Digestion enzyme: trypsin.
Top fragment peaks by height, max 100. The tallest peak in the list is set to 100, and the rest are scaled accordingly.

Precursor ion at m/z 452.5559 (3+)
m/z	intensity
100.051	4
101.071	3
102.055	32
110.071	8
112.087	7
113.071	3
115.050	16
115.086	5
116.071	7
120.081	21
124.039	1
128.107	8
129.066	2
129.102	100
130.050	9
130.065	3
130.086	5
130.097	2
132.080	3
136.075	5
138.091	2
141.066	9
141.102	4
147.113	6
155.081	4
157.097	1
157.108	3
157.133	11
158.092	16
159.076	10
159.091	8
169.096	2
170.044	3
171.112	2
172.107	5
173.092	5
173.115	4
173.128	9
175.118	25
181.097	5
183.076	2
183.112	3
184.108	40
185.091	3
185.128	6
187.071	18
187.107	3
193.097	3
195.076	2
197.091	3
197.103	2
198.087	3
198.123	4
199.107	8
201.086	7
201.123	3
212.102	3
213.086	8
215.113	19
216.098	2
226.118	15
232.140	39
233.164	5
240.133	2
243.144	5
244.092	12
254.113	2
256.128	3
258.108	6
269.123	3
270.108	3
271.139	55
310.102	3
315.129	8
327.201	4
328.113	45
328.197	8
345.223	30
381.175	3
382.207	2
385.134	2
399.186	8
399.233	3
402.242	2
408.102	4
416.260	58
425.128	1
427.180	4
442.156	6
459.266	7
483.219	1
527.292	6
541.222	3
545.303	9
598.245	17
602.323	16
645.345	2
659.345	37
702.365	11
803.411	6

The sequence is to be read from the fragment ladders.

The precursor ion (m/z 452.5559, charge 3+) has a neutral mass of 1354.646 Da.

Reading from the C-terminal end, the y series starts at water plus a proton (19.018):
y1 175.118: +156.100 = R
y2 232.140: +57.022 = G
y3 345.223: +113.083 = L/I
y4 416.260: +71.037 = A
y5 545.303: +129.043 = E
y6 602.323: +57.020 = G
y7 659.345: +57.022 = G
MH+ exceeds the last y ion by 696.31, corresponding to a gap of unknown composition

The b-ion series, read from the N-terminus, with a start of 1.007 (one proton):
b1 157.097: +156.090 = V with the terminal +57.02
b2 271.139: +114.042 = N
b4 483.219: +212.080 = a gap (could be D + P, in either order)
b5 598.245: +115.026 = D

b 598.245 plus y 659.345 differs from the neutral mass plus two protons by 99.07 = V

That gives (+57.02)-VN[gap 212.080]DVGGEALGR; these steps do not settle the rest. Each L may be isoleucine.

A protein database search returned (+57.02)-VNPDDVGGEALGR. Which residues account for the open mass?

- PD: calculated 212.080, observed 212.080
Peptide mass: 1354.648 Da (calculated).

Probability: 90%
Peak identities:
102.055: imm. E
112.087: imm. R-NH3
115.050: int GG
129.102: a1+
157.097: b1+
157.108: y1-H2O+
157.133: int AL-CO
158.092: y1-NH3+
159.076: int GE-CO
171.112: int LG
173.092: int EA-CO
173.115: y3++
175.118: y1+
183.076: int EA-H2O
184.108: int NP-CO
185.091: int PD-CO
185.128: int AL
187.071: int GE
201.086: int EA
212.102: int NP
213.086: int PD
215.113: y2-NH3+
232.140: y2+
243.144: a2+
244.092: int GGE
254.113: b2-NH3+
258.108: int GEA
271.139: b2+
315.129: int GGEA
328.113: int PDD
328.197: y3-NH3+
345.223: y3+
399.233: y4-NH3+
416.260: y4+
427.180: int PDDV
442.156: int NPDD
483.219: b4+
527.292: y5-H2O+
541.222: int PDDVGG
545.303: y5+
598.245: b5+
602.323: y6+
659.345: y7+